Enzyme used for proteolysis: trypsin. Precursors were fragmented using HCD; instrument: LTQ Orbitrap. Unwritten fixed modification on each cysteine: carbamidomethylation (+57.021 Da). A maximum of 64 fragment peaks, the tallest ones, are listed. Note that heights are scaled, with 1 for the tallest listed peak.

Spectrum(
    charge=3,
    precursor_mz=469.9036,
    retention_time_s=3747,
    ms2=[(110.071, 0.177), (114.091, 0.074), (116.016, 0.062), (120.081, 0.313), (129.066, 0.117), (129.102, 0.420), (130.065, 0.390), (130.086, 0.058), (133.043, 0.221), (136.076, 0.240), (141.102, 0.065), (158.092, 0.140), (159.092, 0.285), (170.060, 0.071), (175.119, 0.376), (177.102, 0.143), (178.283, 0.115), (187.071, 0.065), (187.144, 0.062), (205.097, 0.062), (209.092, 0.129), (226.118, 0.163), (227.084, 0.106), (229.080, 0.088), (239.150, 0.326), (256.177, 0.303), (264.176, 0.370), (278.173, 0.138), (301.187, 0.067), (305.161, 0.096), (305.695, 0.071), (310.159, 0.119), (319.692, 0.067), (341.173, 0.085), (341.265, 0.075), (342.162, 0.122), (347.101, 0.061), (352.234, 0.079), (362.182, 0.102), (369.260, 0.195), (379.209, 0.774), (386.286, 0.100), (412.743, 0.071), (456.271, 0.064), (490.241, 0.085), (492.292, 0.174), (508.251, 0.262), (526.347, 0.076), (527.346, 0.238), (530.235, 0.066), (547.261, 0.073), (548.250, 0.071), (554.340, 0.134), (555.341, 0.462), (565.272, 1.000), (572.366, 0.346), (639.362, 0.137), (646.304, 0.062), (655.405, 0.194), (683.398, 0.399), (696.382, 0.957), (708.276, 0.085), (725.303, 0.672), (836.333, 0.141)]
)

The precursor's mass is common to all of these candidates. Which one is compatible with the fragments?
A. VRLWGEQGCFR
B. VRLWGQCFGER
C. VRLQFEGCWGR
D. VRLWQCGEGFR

VRLWQCGEGFR (D).

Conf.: 0.99
Assignments:
mz,ion
120.081,b(2)-NH3²⁺
133.043,imm. C(cam)
158.092,y(1)-NH3
159.092,imm. W
175.119,y(1)
177.102,int(GF-CO)
187.071,int(GE)
205.097,int(GF)
239.150,b(2)-NH3
256.177,b(2)
278.173,b(4)²⁺
305.161,y(2)-NH3
341.265,a(3)
347.101,int(CGE)
352.234,b(3)-NH3
362.182,y(3)-NH3
369.260,b(3)
379.209,y(3)
456.271,int(RLW)
490.241,y(4)-H2O
508.251,y(4)
527.346,a(4)
547.261,y(5)-H2O
548.250,y(5)-NH3
555.341,b(4)
565.272,y(5)
646.304,y(10)-NH3²⁺
655.405,a(5)
683.398,b(5)
708.276,y(6)-NH3
725.303,y(6)
836.333,y(7)-NH3